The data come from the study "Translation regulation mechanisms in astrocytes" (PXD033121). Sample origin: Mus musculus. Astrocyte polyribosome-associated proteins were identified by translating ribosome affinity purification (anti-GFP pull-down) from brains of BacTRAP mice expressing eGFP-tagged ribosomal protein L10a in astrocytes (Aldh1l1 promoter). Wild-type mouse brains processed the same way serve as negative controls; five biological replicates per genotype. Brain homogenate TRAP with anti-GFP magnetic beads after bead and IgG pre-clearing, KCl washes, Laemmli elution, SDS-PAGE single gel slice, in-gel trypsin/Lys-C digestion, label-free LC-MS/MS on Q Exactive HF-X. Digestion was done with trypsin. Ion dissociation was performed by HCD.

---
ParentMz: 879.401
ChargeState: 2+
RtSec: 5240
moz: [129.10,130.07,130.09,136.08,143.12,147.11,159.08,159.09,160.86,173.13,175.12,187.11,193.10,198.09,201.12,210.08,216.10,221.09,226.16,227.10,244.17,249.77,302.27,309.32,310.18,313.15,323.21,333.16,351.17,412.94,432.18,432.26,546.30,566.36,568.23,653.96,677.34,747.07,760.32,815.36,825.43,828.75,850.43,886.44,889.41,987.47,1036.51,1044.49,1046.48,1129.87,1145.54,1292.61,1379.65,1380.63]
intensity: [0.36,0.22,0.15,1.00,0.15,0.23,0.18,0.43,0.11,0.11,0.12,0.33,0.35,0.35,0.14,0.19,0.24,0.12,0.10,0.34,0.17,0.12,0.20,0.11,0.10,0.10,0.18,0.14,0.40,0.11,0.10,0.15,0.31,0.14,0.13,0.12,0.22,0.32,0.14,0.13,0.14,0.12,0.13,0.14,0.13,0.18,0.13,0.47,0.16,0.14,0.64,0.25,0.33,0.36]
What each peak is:
147.11,y_1
432.26,y_3
546.30,y_4
677.34,y_5
987.47,y_7
1044.49,y_8
1145.54,y_9
1292.61,y_10
1379.65,y_11
159.08,b_2
216.10,b_3
129.10,y_1-H2O
130.09,y_1-NH3
198.09,b_3-H2O
193.10,internal GY-CO
221.09,internal GY
136.08,Y immonium
159.09,W immonium
Best match: ASGYSFTGYFMNWVK [almost certain, 99%]
PTMs: none
Calculated monoisotopic mass: 1756.7919 Da
Share of listed intensity explained: 50%
Bond coverage: 11 of 14